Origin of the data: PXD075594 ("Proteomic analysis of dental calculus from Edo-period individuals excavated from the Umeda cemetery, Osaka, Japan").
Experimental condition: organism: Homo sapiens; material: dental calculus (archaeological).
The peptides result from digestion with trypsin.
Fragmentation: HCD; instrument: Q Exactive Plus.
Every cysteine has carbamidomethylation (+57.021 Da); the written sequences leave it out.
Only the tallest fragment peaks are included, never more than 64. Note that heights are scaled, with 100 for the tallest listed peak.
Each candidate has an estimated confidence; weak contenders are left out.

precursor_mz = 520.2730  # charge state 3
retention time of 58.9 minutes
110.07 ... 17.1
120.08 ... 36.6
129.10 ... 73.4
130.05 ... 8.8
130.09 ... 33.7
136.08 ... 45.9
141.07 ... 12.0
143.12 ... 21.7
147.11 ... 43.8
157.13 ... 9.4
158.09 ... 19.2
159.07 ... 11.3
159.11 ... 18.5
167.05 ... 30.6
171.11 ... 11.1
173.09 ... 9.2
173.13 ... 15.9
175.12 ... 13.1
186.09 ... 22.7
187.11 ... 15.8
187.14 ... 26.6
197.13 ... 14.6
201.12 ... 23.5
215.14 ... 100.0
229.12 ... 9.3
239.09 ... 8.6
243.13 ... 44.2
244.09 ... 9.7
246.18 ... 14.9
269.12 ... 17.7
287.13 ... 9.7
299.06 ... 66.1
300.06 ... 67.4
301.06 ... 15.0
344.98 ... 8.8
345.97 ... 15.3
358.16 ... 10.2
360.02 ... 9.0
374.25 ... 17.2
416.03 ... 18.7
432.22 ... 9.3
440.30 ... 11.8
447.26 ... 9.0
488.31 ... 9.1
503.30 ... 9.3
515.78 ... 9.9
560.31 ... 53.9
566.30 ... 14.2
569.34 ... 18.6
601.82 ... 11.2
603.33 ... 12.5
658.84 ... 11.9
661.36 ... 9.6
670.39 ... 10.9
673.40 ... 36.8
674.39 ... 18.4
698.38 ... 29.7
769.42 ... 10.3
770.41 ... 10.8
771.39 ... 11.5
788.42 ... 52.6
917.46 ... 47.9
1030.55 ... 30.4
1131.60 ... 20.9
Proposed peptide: LENATLEDLGQ[Deamidated]ARK (near certain)
Modifications: deamidation on Q11
Precursor error: -1.7 ppm
Matched intensity: 46%
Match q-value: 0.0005
Order not fixed by the main ion series: L1-E2, A12-R13
What each peak is:
m/z 147.11: y1+
m/z 374.25: y3+
m/z 503.30: y4+
m/z 560.31: y5+
m/z 673.40: y6+
m/z 788.42: y7+
m/z 917.46: y8+
m/z 1030.55: y9+
m/z 515.78: y9++
m/z 1131.60: y10+
m/z 566.30: y10++
m/z 601.82: y11++
m/z 658.84: y12++
m/z 243.13: b2+
m/z 771.39: b7+
m/z 129.10: y1-H2O+
m/z 130.09: y1-NH3+
m/z 770.41: y7-H2O+
m/z 215.14: a2+
m/z 269.12: internal NAT-H2O
m/z 287.13: internal NAT
m/z 358.16: internal LED